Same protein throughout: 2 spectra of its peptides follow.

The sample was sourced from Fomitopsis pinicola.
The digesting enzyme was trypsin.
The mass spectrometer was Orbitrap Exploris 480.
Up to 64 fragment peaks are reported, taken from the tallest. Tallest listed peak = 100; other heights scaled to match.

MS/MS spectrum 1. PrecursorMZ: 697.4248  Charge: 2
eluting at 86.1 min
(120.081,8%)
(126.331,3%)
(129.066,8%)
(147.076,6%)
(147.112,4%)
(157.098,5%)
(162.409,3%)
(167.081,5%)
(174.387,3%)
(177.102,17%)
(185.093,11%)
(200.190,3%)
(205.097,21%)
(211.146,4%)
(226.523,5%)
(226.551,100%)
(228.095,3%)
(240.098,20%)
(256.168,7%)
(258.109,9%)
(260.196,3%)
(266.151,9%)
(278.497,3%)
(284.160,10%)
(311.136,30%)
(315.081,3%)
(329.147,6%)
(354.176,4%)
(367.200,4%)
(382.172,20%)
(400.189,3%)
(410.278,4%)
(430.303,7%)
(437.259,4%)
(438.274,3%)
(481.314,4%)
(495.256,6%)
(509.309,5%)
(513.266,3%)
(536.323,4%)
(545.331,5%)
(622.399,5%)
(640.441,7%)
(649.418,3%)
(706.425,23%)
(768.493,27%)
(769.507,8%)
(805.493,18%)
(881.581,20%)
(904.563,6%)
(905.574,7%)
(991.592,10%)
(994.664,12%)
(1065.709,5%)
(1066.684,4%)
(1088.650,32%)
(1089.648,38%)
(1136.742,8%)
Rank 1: EQAALLAGPIGLLK
Probability correct: 0.99
Annotation: 147.112 = y1; 240.098 = b2-H2O; 256.168 = int AAL; 258.109 = b2; 260.196 = y2; 311.136 = b3-H2O; 329.147 = b3; 382.172 = b4-H2O; 400.189 = b4; 430.303 = y4; 495.256 = b5-H2O; 513.266 = b5; 640.441 = y6; 768.493 = y8; 881.581 = y9; 994.664 = y10; 1065.709 = y11; 1136.742 = y12
Probably mixed in: GFVPSVVGIVVYR (2+), giving 205.097 = b2; 536.323 = y4; 706.425 = y6; 805.493 = y7; 904.563 = y8; 991.592 = y9; 1088.650 = y10

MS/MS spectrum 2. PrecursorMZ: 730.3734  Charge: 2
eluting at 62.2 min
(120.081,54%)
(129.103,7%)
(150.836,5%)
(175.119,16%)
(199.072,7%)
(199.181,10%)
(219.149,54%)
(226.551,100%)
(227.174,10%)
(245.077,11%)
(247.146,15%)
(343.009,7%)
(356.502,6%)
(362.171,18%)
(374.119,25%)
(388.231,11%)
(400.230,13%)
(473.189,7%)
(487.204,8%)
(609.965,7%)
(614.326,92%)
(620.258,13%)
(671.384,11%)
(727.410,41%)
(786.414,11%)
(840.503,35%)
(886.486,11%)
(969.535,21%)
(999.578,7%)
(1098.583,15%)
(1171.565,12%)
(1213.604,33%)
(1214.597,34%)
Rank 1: FVDEEIIPEAAAR
Probability correct: 0.99
Annotation: 120.081 = Imm-F; 175.119 = y1; 199.181 = int II-CO; 219.149 = a2; 227.174 = int II; 245.077 = int DE; 247.146 = b2; 362.171 = b3; 374.119 = int DEE; 388.231 = y4; 473.189 = int VDEE; 487.204 = int DEEI; 614.326 = y6; 620.258 = b5; 727.410 = y7; 840.503 = y8; 969.535 = y9; 1098.583 = y10; 1213.604 = y11; 1214.597 = b11

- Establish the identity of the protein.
  Cytochrome b5 heme-binding domain-containing protein (FOMPIDRAFT_1059777, S8FIT0, Fomitopsis schrenkii).

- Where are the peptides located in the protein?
  FVDEEIIPEAAAR (133-145), EQAALLAGPIGLLK (436-449).

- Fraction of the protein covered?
  Covered residues: 27/519 (5%).